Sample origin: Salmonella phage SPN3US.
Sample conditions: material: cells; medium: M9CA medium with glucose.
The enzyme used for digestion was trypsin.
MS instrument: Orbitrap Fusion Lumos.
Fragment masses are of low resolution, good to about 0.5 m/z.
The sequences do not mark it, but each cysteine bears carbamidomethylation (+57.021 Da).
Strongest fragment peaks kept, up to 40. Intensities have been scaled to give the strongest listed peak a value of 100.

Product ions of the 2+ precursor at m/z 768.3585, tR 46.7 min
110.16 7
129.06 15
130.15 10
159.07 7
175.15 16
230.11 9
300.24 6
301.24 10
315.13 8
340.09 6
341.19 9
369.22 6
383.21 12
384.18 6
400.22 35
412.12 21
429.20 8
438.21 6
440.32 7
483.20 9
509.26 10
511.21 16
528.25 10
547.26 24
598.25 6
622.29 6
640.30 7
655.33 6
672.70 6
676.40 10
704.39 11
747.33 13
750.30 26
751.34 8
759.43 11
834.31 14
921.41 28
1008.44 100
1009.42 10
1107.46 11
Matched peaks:
175.15	y1
400.22	y3
547.26	y4
676.40	y5
747.33	y6
834.31	y7
921.41	y8
1008.44	y9
1107.46	y10
704.39	y13 2+
129.06	b2
315.13	b4
429.20	b5
528.25	b6
383.21	y3-NH3
412.12	b5-NH3
511.21	b6-NH3
598.25	b7-NH3
759.43	precursor-H2O 2+
1009.42	y9 iso1
Leading candidate: GAADNVSSSAEFPQR [99%]
Chemical formula: C63H98N20O25; Calculated mass: 1534.7012 Da; Precursor error: +0.8 ppm; Share of listed intensity explained: 69%; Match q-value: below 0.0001; Stretches of unproven order: G1-A2, A3-D4, P13-Q14